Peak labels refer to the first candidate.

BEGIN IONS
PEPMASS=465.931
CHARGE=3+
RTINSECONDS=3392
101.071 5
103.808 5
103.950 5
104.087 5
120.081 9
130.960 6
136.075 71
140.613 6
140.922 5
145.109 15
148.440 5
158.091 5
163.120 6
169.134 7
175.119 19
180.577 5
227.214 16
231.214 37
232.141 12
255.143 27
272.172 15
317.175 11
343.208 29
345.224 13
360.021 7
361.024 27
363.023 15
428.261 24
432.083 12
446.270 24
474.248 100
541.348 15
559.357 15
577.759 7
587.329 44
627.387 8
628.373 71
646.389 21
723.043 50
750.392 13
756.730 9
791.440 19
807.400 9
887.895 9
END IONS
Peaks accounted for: 136.08 is immonium Y | 145.11 is whole tag | 158.09 is y1-NH3+ | 175.12 is y1+ | 232.14 is b1+ | 255.14 is y2-NH3+ | 272.17 is y2+ | 343.21 is y3+ | 345.22 is b2+ | 428.26 is b3-H2O+ | 446.27 is b3+ | 474.25 is y4+ | 541.35 is b4-H2O+ | 559.36 is b4+ | 587.33 is y5+ | 628.37 is b5-H2O+ | 646.39 is b5+ | 750.39 is y6+ | 791.44 is b6-H2O+
Proposed peptides:
1. [iTRAQ4plex]-SITLSYLMAPR: 99%
Modified residues: an iTRAQ 4-plex tag on the N-terminus
Monoisotopic mass: 1394.7714 Da
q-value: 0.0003

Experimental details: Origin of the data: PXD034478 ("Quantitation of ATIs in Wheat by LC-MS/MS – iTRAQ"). Species in the dataset: Triticum aestivum and Triticum turgidum subsp. durum. Peptides were generated by digestion with trypsin. The measurements were made on Q Exactive HF.